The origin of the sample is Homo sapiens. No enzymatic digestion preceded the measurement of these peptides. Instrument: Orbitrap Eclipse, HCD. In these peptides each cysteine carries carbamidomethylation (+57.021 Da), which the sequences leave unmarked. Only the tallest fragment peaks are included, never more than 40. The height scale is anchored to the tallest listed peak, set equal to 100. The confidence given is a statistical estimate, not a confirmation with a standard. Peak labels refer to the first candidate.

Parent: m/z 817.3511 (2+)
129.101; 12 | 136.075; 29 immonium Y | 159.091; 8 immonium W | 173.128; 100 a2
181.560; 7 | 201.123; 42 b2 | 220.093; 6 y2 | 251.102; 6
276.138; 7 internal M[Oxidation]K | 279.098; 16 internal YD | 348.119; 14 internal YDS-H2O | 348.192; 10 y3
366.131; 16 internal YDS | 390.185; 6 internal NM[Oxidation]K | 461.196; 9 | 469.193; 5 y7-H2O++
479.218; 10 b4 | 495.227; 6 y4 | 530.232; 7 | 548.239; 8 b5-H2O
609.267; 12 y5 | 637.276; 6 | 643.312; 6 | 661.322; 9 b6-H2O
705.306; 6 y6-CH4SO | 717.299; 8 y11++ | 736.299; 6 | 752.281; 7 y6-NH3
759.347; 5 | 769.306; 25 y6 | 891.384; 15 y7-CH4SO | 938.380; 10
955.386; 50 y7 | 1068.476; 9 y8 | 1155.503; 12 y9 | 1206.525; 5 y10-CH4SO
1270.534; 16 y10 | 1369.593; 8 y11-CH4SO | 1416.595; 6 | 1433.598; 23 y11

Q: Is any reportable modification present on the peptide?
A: Yes, this peptide has oxidation on M10.

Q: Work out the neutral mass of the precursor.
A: Mass (neutral) 1632.688 Da, computed as (m/z − 1.00728) × 2.

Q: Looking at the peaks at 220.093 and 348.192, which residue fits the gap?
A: Measured gap 128.099 versus residue mass 128.095: a match to lysine (K).

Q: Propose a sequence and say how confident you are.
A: TVYDSIWCNM[Oxidation]KSN
Confidence: high, 99%

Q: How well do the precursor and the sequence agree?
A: The calculated value is m/z 817.3529, and the resulting error is -2.2 ppm.

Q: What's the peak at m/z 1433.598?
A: m/z 1433.598 is due to y11, that is, the last 11 residues (YDSIWCNMKSN), charge 1+.

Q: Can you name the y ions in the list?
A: y2, y3, y4, y5, y6, y7, y8, y9, y10 and y11.

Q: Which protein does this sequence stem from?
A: Mammaglobin-B (SCGB2A1, O75556), residues 83 to 95.